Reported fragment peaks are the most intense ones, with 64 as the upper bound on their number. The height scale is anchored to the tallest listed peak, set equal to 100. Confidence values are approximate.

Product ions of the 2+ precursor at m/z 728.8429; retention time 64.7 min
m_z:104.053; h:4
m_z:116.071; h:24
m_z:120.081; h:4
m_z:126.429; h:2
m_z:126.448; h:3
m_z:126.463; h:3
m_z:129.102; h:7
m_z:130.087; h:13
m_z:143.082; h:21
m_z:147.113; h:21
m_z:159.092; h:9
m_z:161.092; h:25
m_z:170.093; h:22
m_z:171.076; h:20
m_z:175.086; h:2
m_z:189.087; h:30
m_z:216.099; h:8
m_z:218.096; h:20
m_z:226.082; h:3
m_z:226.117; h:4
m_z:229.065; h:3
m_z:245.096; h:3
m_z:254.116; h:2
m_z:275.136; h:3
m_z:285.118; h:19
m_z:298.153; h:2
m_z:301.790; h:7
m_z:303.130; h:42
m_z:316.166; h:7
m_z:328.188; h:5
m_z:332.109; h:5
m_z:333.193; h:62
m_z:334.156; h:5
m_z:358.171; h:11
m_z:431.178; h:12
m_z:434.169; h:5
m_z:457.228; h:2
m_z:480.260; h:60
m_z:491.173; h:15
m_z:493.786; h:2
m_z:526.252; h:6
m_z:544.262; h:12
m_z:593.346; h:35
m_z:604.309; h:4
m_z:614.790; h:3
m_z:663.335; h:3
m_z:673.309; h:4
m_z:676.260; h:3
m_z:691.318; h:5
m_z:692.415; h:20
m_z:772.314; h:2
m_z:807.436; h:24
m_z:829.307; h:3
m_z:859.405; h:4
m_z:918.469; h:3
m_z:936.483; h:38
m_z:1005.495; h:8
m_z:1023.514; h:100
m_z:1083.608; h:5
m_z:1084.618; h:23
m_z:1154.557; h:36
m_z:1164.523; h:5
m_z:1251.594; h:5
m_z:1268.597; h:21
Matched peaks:
* 147.113 = y1 +K
* 333.193 = y2 +W
* 480.260 = y3 +F
* 593.346 = y4 +L
* 692.415 = y5 +V
* 807.436 = y6 +D
* 936.483 = y7 +E
* 1023.514 = y8 +S
* 1154.557 = y9 +M
* 1268.597 = y10 +N
* 189.087 = b2 +ST
* 303.130 = b3 +N
* 434.169 = b4 +M
* 129.102 = y1-H2O
* 130.087 = y1-NH3
* 316.166 = y2-NH3
* 918.469 = y7-H2O
* 1005.495 = y8-H2O
* 171.076 = b2-H2O
* 285.118 = b3-H2O
* 161.092 = a2
* 275.136 = a3
* 216.099 = int TN
* 328.188 = int DVL
* 332.109 = int SED
* 334.156 = int FW
* 431.178 = int SEDV
* 457.228 = int EDVL
* 104.053 = immonium M
* 120.081 = immonium F
* 159.092 = immonium W
Top candidate: STNMSEDVLFWK
Match probability: 0.99
Modifications: none
Theoretical neutral mass: 1455.6704 Da
Error: +0.6 ppm
Explained intensity: 73%
Protein: Clathrin heavy chain (SMACR_05963, A0A8S8ZQY1)
Position in protein: 104-115
Observed mass: 1455.671 Da
Order not fixed by the main ion series: S1-T2

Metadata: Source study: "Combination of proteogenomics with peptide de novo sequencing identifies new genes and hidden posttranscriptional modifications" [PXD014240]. Species of origin: Sordaria macrospora. Sample details: strain: R19027 (wild type); genotype: wild type; genome: PRJNA391581; material: mycelium; time: 7 days; medium: BMM liquid medium; method: trypsin digestion, pH 8. Cleaved with trypsin.